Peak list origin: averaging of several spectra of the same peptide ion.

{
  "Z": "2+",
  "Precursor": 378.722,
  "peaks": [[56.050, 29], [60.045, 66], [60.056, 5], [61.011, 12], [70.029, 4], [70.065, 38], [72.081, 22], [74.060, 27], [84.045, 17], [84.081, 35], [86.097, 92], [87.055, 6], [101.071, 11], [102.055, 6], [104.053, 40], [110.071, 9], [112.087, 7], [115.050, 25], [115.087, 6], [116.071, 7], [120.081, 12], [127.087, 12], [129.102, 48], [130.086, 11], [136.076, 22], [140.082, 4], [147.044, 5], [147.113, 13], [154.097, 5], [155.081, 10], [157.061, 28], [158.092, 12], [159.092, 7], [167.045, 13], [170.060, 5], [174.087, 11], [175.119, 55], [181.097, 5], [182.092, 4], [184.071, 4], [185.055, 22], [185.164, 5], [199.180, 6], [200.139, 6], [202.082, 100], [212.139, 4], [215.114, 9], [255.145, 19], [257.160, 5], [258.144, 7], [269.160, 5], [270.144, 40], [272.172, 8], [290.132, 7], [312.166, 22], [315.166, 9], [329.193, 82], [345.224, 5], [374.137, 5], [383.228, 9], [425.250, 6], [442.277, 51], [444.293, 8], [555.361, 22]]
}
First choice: SNLLGPR
Match probability: 99%
Cleavages seen: 5 of 6
Source protein: Formate hydrogenlyase subunit 7 (hycG, P16433)
Residues: 2-8
Species: Escherichia coli
Interpreted peaks: 175.119 = y1 +R; 272.172 = y2 +P; 329.193 = y3 +G; 442.277 = y4 +L; 555.361 = y5 +L; 202.082 = b2 +SN; 315.166 = b3 +L; 158.092 = y1-NH3; 255.145 = y2-NH3; 312.166 = y3-NH3; 425.250 = y4-NH3; 184.071 = b2-H2O; 185.055 = b2-NH3; 60.045 = a1; 174.087 = a2; 127.087 = internal-GP-CO; 155.081 = internal-GP; 70.065 = imm(P); 86.097 = imm(L/I); 87.055 = imm(N); 112.087 = imm(R-NH3)

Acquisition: The sample derives from Escherichia coli. Fragmentation: HCD.